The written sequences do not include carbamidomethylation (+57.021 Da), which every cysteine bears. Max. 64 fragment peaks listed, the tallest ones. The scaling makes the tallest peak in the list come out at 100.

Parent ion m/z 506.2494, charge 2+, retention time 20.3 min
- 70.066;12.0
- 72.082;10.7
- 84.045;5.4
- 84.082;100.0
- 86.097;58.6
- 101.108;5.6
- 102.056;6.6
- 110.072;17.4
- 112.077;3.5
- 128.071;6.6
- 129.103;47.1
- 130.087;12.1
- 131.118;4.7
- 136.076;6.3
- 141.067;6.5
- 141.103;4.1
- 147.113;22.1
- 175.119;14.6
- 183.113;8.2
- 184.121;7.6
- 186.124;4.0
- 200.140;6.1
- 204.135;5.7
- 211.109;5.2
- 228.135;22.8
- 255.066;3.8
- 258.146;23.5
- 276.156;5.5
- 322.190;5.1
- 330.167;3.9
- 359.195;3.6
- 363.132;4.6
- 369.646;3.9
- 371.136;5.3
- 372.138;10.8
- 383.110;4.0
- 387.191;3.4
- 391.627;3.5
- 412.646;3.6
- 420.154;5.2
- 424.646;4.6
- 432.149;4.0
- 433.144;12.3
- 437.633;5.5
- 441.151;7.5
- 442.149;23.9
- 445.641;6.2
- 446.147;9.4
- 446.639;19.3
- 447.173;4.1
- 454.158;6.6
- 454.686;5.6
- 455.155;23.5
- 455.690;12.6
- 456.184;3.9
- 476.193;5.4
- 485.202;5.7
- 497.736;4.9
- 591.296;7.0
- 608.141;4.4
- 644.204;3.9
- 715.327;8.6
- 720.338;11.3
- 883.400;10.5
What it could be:
- KYEAVMDR, probability 90%
Chemical formula: C43H70N12O14S
Mass error: -1.3 ppm
Intensity explained: 26%
Backbone bonds with an ion: 4 of 7
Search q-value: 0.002
Protein's organism: Homo sapiens
Order taken from the database: A4-D7
Peak assignments:
| m/z | ion |
|---|---|
| 175.119 | y1 |
| 591.296 | y5 |
| 720.338 | y6 |
| 883.400 | y7 |
| 101.108 | a1 |
| 497.736 | p-NH3^2 |
| 72.082 | imm V |
| 84.045 | imm E-H2O |
| 84.082 | imm K-NH3 |
| 102.056 | imm E |
| 136.076 | imm Y |

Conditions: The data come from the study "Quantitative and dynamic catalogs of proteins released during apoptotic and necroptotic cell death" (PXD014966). This one is from Homo sapiens. Conditions of this sample: time: 7 h; method: label-free. Digestion: trypsin. The peptide ions were fragmented by HCD.